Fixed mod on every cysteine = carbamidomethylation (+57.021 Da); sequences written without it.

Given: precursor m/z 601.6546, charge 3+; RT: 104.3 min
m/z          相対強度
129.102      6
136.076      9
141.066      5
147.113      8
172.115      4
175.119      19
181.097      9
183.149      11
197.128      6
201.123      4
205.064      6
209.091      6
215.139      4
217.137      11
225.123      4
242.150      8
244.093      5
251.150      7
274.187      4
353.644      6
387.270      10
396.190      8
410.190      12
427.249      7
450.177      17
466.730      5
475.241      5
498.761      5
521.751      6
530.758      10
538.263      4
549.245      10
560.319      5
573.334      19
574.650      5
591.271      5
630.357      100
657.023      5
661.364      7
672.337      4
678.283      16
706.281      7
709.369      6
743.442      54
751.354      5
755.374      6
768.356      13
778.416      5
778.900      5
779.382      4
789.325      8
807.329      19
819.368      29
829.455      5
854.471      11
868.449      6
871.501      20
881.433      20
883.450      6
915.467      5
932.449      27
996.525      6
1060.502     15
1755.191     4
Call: M(+15.99)GTERDLLQLGGELVR (prob. 99%)
Modified residues: oxidation on M1; Monoisotopic mass: 1801.9356 Da; Bonds covered: 10 of 15; From protein: Rootletin (Crocc, Q8CJ40); Taxon: Mus musculus; Measured neutral mass: 1801.942 Da; Order not fixed by the main ion series: M1-G2, T3-D6, G12-E13
Peak labels: y1 175.119; y2 274.187; y3 387.270; y5 573.334; y6 630.357; y7 743.442; y8 871.501; b2 205.064; b6 706.281; b6++ 353.644; b7 819.368; b7++ 410.190; b8 932.449; b8++ 466.730; b9 1060.502; b9++ 530.758; y8-NH3 854.471; y8-H2O++ 427.249; b2-CH4SO 141.066; b8-CH4SO 868.449; b9-H2O++ 521.751; a6 678.283; int(LQ) 242.150; int(GGE) 244.093

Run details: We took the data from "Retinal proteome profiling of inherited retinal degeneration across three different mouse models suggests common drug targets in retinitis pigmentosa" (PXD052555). Sample origin: Mus musculus. Sample conditions: material: retina; genotype: wild type; health: healthy; time: postnatal day 38; setting: dark rearing to postnatal day 28, then cyclic light rearing for 9 days; sex: female. The digesting enzyme was trypsin. Instrument: Q Exactive, HCD.